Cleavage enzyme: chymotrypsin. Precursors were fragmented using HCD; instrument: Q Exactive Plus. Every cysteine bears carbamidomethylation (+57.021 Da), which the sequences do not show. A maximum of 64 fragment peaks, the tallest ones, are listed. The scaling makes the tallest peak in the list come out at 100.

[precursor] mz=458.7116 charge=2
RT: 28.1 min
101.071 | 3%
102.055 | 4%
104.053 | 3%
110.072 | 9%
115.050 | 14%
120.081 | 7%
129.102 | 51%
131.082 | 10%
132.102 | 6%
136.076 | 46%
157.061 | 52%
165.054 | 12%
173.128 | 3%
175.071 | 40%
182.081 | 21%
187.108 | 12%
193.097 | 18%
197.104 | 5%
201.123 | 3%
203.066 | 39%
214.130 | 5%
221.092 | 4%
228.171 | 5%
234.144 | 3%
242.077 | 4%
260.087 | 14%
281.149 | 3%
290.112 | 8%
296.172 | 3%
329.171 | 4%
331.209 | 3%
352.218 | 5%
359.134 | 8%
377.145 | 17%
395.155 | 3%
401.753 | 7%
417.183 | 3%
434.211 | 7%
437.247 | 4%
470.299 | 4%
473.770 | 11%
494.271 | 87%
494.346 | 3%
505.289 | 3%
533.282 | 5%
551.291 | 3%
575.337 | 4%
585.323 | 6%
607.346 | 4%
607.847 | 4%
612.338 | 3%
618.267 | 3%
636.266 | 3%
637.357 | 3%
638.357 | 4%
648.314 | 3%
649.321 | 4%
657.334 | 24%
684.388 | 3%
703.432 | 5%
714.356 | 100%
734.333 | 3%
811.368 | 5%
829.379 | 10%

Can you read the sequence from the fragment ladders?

Taking the precursor at m/z 458.7116 with its charge of 2+, we get a neutral mass of 915.409 Da.

Start at 19.018 (water plus a proton) and follow the y series from the C-terminus:
y1 182.081: +163.063 = Y
y2 281.149: +99.068 = V
y3 437.247: +156.098 = R
y4 494.271: +57.024 = G
y5 657.334: +163.063 = Y
y6 714.356: +57.022 = G
y7 829.379: +115.023 = D
Difference between MH+ and the last y ion: 87.04 = S

b series, read from the N-terminus, beginning at a proton (1.007):
b2 203.066: +202.059 = possibly A + M, or D + S
b3 260.087: +57.021 = G
b? 636.266: +376.179 = a stretch that the mass alone does not identify
Spacing between the final b ion and MH+ minus water: 262.14 = possibly V + Y

Result: SDGYGRVY, 915.409 Da (calculated).

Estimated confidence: 99%
Annotated peaks: 182.081 y1; 281.149 y2; 437.247 y3; 494.271 y4; 657.334 y5; 329.171 y5²⁺; 714.356 y6; 829.379 y7; 203.066 b2; 260.087 b3; 636.266 b6; 811.368 y7-H2O; 242.077 b3-H2O; 618.267 b6-H2O; 175.071 a2; 193.097 int GY-CO; 214.130 int GR; 221.092 int GY; 434.211 int GYGR; 136.076 Y immonium